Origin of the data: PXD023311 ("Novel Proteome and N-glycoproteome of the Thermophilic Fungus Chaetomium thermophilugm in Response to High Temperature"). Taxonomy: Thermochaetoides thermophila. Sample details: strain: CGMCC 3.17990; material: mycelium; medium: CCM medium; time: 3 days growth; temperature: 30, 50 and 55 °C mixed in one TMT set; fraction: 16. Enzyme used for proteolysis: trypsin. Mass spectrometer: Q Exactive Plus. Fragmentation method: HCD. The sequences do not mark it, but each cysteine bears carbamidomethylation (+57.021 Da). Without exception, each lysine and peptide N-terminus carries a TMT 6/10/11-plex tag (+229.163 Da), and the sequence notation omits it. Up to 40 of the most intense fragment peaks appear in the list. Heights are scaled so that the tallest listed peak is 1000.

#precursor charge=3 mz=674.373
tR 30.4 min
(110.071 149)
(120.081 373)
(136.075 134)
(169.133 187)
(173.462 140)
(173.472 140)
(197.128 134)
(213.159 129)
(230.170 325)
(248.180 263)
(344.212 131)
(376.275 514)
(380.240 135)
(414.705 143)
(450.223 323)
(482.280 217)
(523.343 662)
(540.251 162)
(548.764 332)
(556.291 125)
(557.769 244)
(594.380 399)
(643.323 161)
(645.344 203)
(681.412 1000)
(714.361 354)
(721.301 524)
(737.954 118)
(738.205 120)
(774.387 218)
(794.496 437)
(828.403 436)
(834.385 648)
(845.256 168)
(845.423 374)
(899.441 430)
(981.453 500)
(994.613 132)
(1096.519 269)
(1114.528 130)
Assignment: NPDSANAQSLLSAFK
Reliability: 99%
Alternative assignments: none
Formula: C83[13C]8H147N21[15N]2O28 | Monoisotopic mass: 2020.0995 Da | Matched intensity: 51% | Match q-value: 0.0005 | Protein match: NmrA-like domain-containing protein (CTHT_0019810, G0S363) | Protein positions: 39-53 | Order not shown by the fragments: P2-D3
Fragment annotation: 681.412 = y4, 523.343 = y2, 376.275 = y1, 794.496 = y5, 828.403 = b6, 899.441 = b7, 594.380 = y3, 120.081 = imm(F), 714.361 = b5, 230.170 = tag ion, 1096.519 = b9-H2O, 643.323 = b4, 994.613 = y7, 344.212 = b1, 1114.528 = b9, 556.291 = b3